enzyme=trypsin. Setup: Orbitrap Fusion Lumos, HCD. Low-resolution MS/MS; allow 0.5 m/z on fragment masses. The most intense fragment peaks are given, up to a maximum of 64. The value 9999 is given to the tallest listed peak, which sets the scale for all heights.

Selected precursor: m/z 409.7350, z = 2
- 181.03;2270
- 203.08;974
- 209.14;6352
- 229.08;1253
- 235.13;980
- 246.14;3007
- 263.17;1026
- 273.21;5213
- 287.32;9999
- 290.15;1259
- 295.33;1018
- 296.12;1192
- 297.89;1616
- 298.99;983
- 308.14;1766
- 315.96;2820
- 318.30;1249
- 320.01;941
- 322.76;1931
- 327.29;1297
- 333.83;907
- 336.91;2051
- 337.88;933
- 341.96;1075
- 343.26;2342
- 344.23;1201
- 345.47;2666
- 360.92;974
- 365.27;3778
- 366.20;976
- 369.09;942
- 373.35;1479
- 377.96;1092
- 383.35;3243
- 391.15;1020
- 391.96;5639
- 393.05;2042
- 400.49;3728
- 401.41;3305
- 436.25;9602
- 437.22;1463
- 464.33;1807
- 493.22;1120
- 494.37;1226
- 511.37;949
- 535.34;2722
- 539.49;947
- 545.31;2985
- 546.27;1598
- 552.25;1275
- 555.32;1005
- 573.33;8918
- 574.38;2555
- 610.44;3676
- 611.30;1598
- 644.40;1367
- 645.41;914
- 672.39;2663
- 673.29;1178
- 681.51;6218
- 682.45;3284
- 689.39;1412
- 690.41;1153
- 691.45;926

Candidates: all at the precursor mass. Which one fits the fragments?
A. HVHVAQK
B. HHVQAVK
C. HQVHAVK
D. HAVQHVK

Choice D, HAVQHVK.

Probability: 99%
Peaks accounted for:
b2: 209.14
y2: 246.14
b5^2: 287.32
b3-H2O: 290.15
b3: 308.14
y3-H2O: 365.27
y3-H2O isotope: 366.20
y3: 383.35
precursor-H2O^2: 400.49
b4: 436.25
b4 isotope: 437.22
y4: 511.37
b5-H2O: 555.32
b5: 573.33
b5 isotope: 574.38
y5: 610.44
y5 isotope: 611.30
b6: 672.39
b6 isotope: 673.29
y6: 681.51
y6 isotope: 682.45